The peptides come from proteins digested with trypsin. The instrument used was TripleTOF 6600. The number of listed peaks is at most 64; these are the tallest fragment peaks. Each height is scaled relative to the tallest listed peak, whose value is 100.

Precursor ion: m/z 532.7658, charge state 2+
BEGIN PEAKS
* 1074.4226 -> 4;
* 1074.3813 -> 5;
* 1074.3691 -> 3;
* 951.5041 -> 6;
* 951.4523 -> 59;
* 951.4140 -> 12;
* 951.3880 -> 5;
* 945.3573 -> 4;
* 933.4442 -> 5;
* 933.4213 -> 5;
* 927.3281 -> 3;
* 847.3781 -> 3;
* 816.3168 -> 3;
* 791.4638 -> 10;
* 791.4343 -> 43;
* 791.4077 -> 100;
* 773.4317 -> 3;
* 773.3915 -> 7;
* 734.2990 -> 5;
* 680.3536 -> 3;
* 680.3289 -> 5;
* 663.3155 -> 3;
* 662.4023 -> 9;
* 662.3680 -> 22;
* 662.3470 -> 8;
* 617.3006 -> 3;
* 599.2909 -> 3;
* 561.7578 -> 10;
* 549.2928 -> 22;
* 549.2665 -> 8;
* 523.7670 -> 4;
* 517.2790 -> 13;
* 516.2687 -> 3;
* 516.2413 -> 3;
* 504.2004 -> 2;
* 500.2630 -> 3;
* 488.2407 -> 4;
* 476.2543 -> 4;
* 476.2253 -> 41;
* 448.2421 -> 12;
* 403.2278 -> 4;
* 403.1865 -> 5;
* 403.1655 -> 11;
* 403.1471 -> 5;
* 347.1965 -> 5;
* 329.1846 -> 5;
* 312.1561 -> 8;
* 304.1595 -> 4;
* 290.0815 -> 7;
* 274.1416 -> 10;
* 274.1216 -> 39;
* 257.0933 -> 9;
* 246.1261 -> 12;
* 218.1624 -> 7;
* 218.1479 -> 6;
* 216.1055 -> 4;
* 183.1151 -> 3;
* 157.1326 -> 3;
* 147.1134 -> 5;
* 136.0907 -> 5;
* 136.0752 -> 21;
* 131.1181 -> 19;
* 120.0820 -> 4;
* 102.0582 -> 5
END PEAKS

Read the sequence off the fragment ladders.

From precursor m/z 532.7658 and charge 2+, the neutral mass comes to 1063.517 Da.

y fragments, read from the C-terminus, starting with one water and one proton (19.018):
y1 147.1134: +128.0956 = K
y2 218.1479: +71.0345 = A
y3 347.1965: +129.0486 = E
y4 448.2421: +101.0456 = T
y5 549.2928: +101.0507 = T
y6 662.3680: +113.0752 = L/I
y7 791.4077: +129.0397 = E
y8 951.4523: +160.0446 = C(+57.02)
From the last y ion to the intact peptide (MH+): 113.07 = L/I

Series: b; read from: N-terminus; start: a proton (1.007):
b2 274.1216: +273.1143 = a gap consistent with C(+57.02) + L/I, or S + W
b3 403.1655: +129.0439 = E
b4 516.2413: +113.0758 = L/I
b5 617.3006: +101.0593 = T
b7 847.3781: +230.0775 = a gap consistent with E + T
MH+ minus water minus the last b ion: 199.14 = a gap consistent with A + K

It matches IC[Carbamidomethyl]ELTTEAK, which is 1063.522 Da by calculation. Note that the steps do not separate L from I.

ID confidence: high, 99%
What each peak is: y1 (147.1134); y2 (218.1479); a2 (246.1261); b2 (274.1216); internal-C[Carbamidomethyl]E (290.0815); y3-H2O (329.1846); y3 (347.1965); b3 (403.1655); y4 (448.2421); y8++ (476.2253); b4 (516.2413); p-H2O++ (523.7670); y5 (549.2928); b5-H2O (599.2909); b5 (617.3006); y6 (662.3680); y7-H2O (773.3915); y7 (791.4077); b7 (847.3781); y8-H2O (933.4442); y8 (951.4523)